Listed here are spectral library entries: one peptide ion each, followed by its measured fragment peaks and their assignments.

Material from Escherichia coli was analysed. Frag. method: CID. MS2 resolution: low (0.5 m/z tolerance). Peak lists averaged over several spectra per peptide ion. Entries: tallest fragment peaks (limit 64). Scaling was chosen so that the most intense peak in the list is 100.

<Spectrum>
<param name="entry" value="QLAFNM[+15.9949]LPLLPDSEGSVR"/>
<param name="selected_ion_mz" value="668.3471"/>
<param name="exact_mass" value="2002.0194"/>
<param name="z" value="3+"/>
<m_z>414.7 418.1 423.9 424.8 466.0 480.2 508.9 513.8 522.8 547.3 554.5 570.5 571.2 579.2 580.2 585.4 586.4 594.6 600.3 611.9 634.0 634.9 642.4 687.3 688.2 699.3 703.6 721.3 744.0 749.4 751.1 772.4 778.4 779.5 786.8 791.2 792.7 803.5 813.9 815.2 817.5 818.3 823.1 824.0 828.3 834.0 835.2 846.2 847.3 848.5 856.0 946.5 959.4 997.2 1026.5 1027.6 1044.2 1045.2 1046.6 1140.3 1157.3 1158.5 1159.6 1169.5</m_z>
<rel_int>3 5 46 2 10 9 4 2 17 2 3 3 3 37 8 22 2 2 3 3 8 3 2 12 3 2 2 4 10 8 3 2 4 5 8 3 4 8 3 2 5 3 11 2 3 18 8 100 37 4 2 2 6 3 2 4 27 13 2 5 12 10 3 6</rel_int>
<label>"" "y4" "y8++" "" "b8++" "y9++" "" "" "b9++" "" "" "" "" "b10++" "" "y11++" "" "" "" "" "y6" "y6 iso1" "" "" "" "" "" "" "" "y7" "" "y14++" "" "" "" "" "" "" "" "" "" "" "" "" "" "b7" "" "y8" "y8 iso1" "" "" "" "y9" "" "" "" "b9" "b9 iso1" "" "" "b10" "b10 iso1" "" "y11"</label>
</Spectrum>
Assignment confidence: very strong, 99%

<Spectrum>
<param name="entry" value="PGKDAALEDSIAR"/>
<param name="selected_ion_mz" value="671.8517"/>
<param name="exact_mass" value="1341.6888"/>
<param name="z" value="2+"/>
<m_z>255.2 272.2 283.2 364.9 380.2 381.3 398.2 399.2 446.3 447.3 451.3 458.0 469.3 522.3 540.3 541.3 561.4 562.4 595.1 596.0 613.5 614.6 623.6 624.5 627.8 628.5 629.4 634.4 635.5 636.4 641.2 642.4 651.4 652.3 653.4 654.4 655.4 656.4 660.1 661.1 662.2 662.9 690.4 691.4 782.4 783.4 803.5 804.5 805.4 810.0 868.3 869.1 874.5 875.5 876.5 897.4 898.4 945.5 946.5 947.5 1060.5 1061.6 1062.5 1168.6</m_z>
<rel_int>13 17 28 16 34 9 27 7 97 21 8 7 24 7 52 15 49 14 76 10 11 8 38 7 11 40 11 9 9 7 7 7 10 23 73 57 30 11 7 17 15 28 60 20 23 10 100 36 9 10 22 10 86 38 9 48 18 99 46 11 80 43 13 8</rel_int>
<label>"a3" "" "b3" "" "b4-H2O" "" "b4" "b4 iso1" "y4" "y4 iso1" "b5-H2O" "" "b5" "b6-H2O" "b6" "b6 iso1" "y5" "y5 iso1" "y11++" "" "" "" "y12++" "" "" "" "" "" "" "" "" "" "" "" "b7" "" "" "" "" "" "" "parent-H2O++" "y6" "y6 iso1" "b8" "b8 iso1" "y7" "y7 iso1" "" "" "" "" "y8" "y8 iso1" "" "b9" "b9 iso1" "y9" "y9 iso1" "" "y10" "y10 iso1" "" "b12"</label>
</Spectrum>
Assignment confidence: very strong, 99%

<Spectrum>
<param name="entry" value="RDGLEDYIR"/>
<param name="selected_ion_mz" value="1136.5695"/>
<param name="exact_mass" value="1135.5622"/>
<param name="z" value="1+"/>
<m_z>553.4 566.3 571.4 668.3 686.1 687.3 847.7 848.8 849.6 865.5 866.5 927.6 944.4 945.6 962.6 963.6 980.5 981.5 998.5 1005.5 1057.5 1076.6 1082.5 1083.5 1094.7 1100.6 1101.6 1102.7 1118.5 1119.7 1120.8</m_z>
<rel_int>2 3 2 3 6 1 3 2 2 15 5 1 3 4 10 9 18 6 1 2 2 4 3 5 2 40 31 11 100 38 4</rel_int>
<label>"" "y4" "" "b6-H2O" "" "" "" "" "" "y7" "y7 iso1" "" "" "" "b8 or y8-H2O" "" "y8" "y8 iso1" "" "" "" "" "" "" "" "" "" "" "parent-H2O" "" ""</label>
</Spectrum>
Assignment confidence: very strong, 99%

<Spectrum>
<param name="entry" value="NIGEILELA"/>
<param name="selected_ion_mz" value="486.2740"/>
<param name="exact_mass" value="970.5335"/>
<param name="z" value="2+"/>
<m_z>200.2 203.3 225.4 228.1 314.1 328.8 332.1 351.3 356.2 384.2 385.3 400.7 403.9 410.7 414.2 415.3 420.8 433.1 440.2 441.4 442.1 442.8 444.9 448.4 459.1 463.0 467.8 469.1 470.1 472.0 477.2 499.3 510.1 524.3 527.0 535.8 558.2 622.3 623.1 640.4 655.3 661.0 663.2 665.4 668.3 674.5 726.5 744.3 752.2 766.6 769.3 769.8 772.2 865.4 882.3</m_z>
<rel_int>6 6 2 5 5 1 16 3 7 4 4 3 2 2 14 5 2 6 3 52 17 5 20 3 4 7 5 2 5 3 7 2 2 2 22 5 9 8 15 41 5 4 5 3 6 14 5 14 14 2 100 5 3 10 53</rel_int>
<label>"" "" "" "b2" "y3-H2O" "" "y3" "" "" "" "" "" "" "" "b4" "b4 iso1" "" "" "" "" "" "" "y4" "" "" "" "" "" "" "" "" "" "b5-NH3" "" "b5" "" "y5" "b6-H2O" "b6-NH3" "b6" "" "" "" "" "" "" "" "y7" "b7-NH3" "" "b7" "" "" "b8-NH3" "b8"</label>
</Spectrum>
Assignment confidence: very strong, 99%

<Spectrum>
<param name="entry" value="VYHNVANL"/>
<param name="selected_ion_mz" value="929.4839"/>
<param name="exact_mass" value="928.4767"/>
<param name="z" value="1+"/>
<m_z>301.2 333.2 351.5 382.2 399.3 400.2 415.2 422.2 426.0 443.2 486.1 496.3 514.3 515.3 530.3 536.3 537.1 542.2 543.1 568.3 585.3 595.2 596.3 612.0 613.3 614.4 632.1 635.2 639.2 649.2 650.3 656.3 666.6 667.4 684.4 685.1 753.4 770.6 780.2 781.4 782.4 798.5 799.5 800.4 813.4 816.3 830.3 840.2 841.2 867.4 868.2 877.2 883.2 884.5 885.5 893.5 894.3 895.5 911.3 912.5 913.0</m_z>
<rel_int>2 3 3 4 2 6 2 2 1 2 2 1 15 2 2 3 1 2 1 3 12 2 5 4 59 7 1 1 2 3 5 5 5 38 52 8 3 3 2 10 2 43 11 2 2 2 2 1 3 3 1 1 2 7 1 3 10 9 39 100 14</rel_int>
<label>"" "" "" "" "" "" "" "" "" "" "" "" "b4" "b4 iso1" "y5" "" "" "" "" "" "a5" "" "" "" "b5" "b5 iso1" "" "" "" "" "" "" "" "y6" "b6" "" "" "" "" "b7-NH3" "b7-NH3 iso1" "b7" "b7 iso1" "" "" "" "" "" "" "" "" "" "" "" "" "" "" "" "" "parent-NH3" ""</label>
</Spectrum>
Assignment confidence: very strong, 99%

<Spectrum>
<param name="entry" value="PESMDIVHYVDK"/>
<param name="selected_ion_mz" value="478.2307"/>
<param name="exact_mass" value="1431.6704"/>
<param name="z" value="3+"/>
<m_z>147.1 199.1 227.1 262.2 313.9 315.4 331.3 333.3 334.3 361.3 380.7 381.3 401.3 428.4 437.4 438.3 442.1 445.3 446.4 446.9 449.9 473.2 494.8 515.3 517.3 518.8 524.2 525.3 528.0 536.9 537.8 542.1 560.2 561.2 572.5 586.3 595.0 600.6 603.9 604.9 608.1 630.4 634.9 635.5 643.9 644.9 646.4 650.6 652.9 655.4 659.5 660.5 661.4 662.3 668.5 669.5 673.2 674.3 727.3 754.3 760.4 761.3 772.4 873.6</m_z>
<rel_int>4 11 10 4 4 4 30 5 3 3 6 3 3 3 47 4 3 3 7 4 4 8 5 6 10 2 20 5 2 7 3 7 32 7 3 6 7 4 100 14 2 11 8 3 56 9 3 3 7 4 19 4 27 8 20 4 15 4 2 3 8 3 5 2</rel_int>
<label>"y1" "a2" "b2" "y2" "" "" "y5++" "" "" "y3" "y6++" "" "" "" "y7++" "" "" "b4" "" "" "" "" "y8++" "" "" "" "y4" "y4 iso1" "" "" "" "" "b5" "b5 iso1" "" "b10++" "" "" "y10++" "" "" "" "b11-H2O++" "" "b11++" "" "" "" "" "" "y11-H2O++" "" "y5" "y5 iso1" "y11++" "" "b6" "b6 iso1" "" "b7-H2O" "y6" "y6 iso1" "b7" "y7"</label>
</Spectrum>
Assignment confidence: very strong, 99%